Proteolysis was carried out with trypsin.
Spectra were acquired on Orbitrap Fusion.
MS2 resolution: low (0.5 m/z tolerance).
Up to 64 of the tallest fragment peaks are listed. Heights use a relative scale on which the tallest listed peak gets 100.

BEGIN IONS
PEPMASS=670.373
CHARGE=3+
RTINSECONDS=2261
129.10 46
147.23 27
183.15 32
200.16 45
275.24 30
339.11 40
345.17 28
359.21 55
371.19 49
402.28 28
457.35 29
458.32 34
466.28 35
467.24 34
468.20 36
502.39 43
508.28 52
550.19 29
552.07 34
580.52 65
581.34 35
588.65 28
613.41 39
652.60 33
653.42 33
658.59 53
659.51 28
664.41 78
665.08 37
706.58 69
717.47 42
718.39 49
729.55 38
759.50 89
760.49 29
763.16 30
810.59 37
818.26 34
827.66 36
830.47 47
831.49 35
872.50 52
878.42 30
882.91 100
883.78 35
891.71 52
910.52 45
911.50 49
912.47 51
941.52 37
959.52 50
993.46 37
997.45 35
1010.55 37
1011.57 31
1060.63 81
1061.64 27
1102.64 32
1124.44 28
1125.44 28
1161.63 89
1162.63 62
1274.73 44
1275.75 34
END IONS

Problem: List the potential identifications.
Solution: QVQEIHLTTSLEQGGIKK - 0.99

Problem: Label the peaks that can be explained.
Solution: y1 +K at 147.23 | y2 +K at 275.24 | y5 +GGI at 502.39 | y7 +EQ at 759.50 | y8 +L at 872.50 | y9 +S at 959.52 | y10 +T at 1060.63 | y11 +T at 1161.63 | y12 +L at 1274.73 | y13++ +H at 706.58 | y14++ +I at 763.16 | y15++ +E at 827.66 | y16++ +Q at 891.71 | y17++ +V at 941.52 | y1-H2O at 129.10 | b7-H2O at 830.47 | a2 at 200.16 | prec-H2O+++ at 664.41 | y7 iso1 at 760.49 | y10 iso1 at 1061.64 | y11 iso1 at 1162.63 | y12 iso1 at 1275.75

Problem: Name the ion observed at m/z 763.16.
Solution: The peak at m/z 763.16 comes from y14++, that is, the last 14 residues (IHLTTSLEQGGIKK), charge 2+.

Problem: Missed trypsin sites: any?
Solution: Missed cleavage count: 1; located after K17.

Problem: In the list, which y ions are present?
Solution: y1, y2, y5, y7, y8, y9, y10, y11, y12, y13, y14, y15, y16 and y17.